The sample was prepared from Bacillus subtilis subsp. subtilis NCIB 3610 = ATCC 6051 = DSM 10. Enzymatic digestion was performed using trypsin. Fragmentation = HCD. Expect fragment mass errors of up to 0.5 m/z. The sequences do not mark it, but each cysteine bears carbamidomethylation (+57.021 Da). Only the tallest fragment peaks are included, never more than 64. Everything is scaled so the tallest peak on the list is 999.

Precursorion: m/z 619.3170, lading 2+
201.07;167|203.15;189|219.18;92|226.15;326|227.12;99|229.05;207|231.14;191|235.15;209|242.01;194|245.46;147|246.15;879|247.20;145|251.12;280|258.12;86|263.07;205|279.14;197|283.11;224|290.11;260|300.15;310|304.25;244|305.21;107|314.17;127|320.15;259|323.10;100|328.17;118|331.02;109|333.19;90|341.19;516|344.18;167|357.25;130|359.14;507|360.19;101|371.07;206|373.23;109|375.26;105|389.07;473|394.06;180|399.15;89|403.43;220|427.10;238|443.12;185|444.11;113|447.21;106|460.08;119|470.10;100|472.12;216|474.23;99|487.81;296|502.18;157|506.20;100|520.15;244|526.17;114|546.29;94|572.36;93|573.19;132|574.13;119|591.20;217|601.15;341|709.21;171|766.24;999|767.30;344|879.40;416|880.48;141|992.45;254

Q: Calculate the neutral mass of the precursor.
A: M = (m/z − 1.00728) × 2 = 1236.619 Da.

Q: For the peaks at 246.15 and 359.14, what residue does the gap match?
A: The gap comes to 112.99. The residue that fits is leucine or isoleucine (L/I), residue mass 113.08.

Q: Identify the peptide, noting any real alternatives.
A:
1. MNLIGYIEER | firm, 99%

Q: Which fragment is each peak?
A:
mz,ion
304.25,y2 +ER
546.29,y4 +IE
709.21,y5 +Y
766.24,y6 +G
879.40,y7 +I
992.45,y8 +L
246.15,b2 +MN
359.14,b3 +L
472.12,b4 +I
229.05,b2-NH3
341.19,b3-H2O
331.02,a3
360.19,b3 iso1
767.30,y6 iso1
880.48,y7 iso1

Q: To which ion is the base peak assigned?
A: At m/z 766.24 the ion is y6, which denotes the last 6 residues (GYIEER), charge 1+.

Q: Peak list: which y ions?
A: y2, y4, y5, y6, y7 and y8.